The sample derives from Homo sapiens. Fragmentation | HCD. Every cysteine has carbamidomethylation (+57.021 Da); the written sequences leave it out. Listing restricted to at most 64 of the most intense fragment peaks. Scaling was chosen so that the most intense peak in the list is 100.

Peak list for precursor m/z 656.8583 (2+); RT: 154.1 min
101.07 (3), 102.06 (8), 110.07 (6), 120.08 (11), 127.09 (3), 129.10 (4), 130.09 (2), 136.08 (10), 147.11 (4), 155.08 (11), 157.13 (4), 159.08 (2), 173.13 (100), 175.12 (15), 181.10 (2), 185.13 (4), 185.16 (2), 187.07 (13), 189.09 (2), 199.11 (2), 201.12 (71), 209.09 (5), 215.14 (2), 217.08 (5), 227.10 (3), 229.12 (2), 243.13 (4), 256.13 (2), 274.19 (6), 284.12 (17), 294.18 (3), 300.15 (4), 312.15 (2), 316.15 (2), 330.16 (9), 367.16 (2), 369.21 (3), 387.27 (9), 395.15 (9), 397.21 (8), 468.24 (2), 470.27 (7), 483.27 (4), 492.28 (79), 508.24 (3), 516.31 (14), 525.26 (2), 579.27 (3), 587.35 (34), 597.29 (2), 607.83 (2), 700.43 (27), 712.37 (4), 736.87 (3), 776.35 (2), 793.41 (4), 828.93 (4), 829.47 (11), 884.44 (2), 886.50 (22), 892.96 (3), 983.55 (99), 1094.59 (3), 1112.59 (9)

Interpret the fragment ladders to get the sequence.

The precursor has m/z 656.8583 and charge 2+, which gives a neutral mass of 1311.702 Da.

Stepping through the y ions from the C-terminus, beginning from water plus a proton (19.018):
y1 175.12: +156.10 = R
y2 274.19: +99.07 = V
y3 387.27: +113.08 = L/I
y4 516.31: +129.04 = E
y5 587.35: +71.04 = A
y6 700.43: +113.08 = L/I
y7 829.47: +129.04 = E
y8 886.50: +57.03 = G
y9 983.55: +97.05 = P
y10 1112.59: +129.04 = E
Going from the last y ion to the whole peptide (MH+): 200.12 = a mass that would fit L/I + S, or T + V

The b series goes from the N-terminus, and its starting value is a proton (1.007):
b2 201.12: +200.11 = a mass that would fit L/I + S, or T + V
b3 330.16: +129.04 = E

The steps fix <gap 200.11>EPGELAELVR, where a mass stands for residues that they leave open. Read L as L or I.

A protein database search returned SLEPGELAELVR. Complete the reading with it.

200.11 Da is SL, whose residues add up to 200.116.
The whole peptide comes to 1311.703 Da, against 1311.702 measured.

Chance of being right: 99%
Identified fragments: 102.06 (Imm-E), 127.09 (internal PG-CO), 155.08 (internal PG), 157.13 (internal LA-CO), 159.08 (internal GE-CO), 173.13 (a2+), 175.12 (y1+), 185.13 (internal LA), 187.07 (internal GE), 199.11 (internal EP-CO), 201.12 (b2+), 209.09 (internal EP-H2O), 215.14 (internal LE-CO), 227.10 (internal EP), 243.13 (internal LE), 274.19 (y2+), 284.12 (internal EPG), 300.15 (internal GEL), 312.15 (b3-H2O+), 330.16 (b3+), 387.27 (y3+), 397.21 (internal LEPG), 468.24 (internal PGELA), 483.27 (y9-H2O++), 492.28 (y9++), 516.31 (y4+), 587.35 (y5+), 597.29 (internal PGELAE), 700.43 (y6+), 829.47 (y7+), 886.50 (y8+), 983.55 (y9+), 1094.59 (y10-H2O+), 1112.59 (y10+)